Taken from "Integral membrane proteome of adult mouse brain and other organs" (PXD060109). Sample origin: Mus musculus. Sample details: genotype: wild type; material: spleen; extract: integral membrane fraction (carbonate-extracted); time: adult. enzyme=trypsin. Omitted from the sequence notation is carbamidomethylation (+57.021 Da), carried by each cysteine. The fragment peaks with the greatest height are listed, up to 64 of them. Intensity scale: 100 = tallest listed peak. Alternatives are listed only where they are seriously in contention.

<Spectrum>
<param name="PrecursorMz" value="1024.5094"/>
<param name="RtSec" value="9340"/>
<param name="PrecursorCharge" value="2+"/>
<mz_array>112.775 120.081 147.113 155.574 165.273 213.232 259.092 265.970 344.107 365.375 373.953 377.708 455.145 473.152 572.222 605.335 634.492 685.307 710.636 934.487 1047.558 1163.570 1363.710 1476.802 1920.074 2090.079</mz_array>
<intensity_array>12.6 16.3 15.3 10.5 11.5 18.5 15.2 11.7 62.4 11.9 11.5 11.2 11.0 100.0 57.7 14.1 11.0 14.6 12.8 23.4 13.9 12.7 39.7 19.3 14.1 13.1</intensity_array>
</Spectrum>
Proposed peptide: (+27.99)-DAEEVISQTIDTIVDMIK
Certainty: toss-up, 40%
Not ruled out: -
Observed mass: 2047.004 Da
Interpreted peaks:
y1	147.113
y5	605.335
y8	934.487
y9	1047.558
y12	1363.710
y13	1476.802
b3	344.107
b4	473.152
b5	572.222
b6	685.307
b4-H2O	455.145
internal-EE	259.092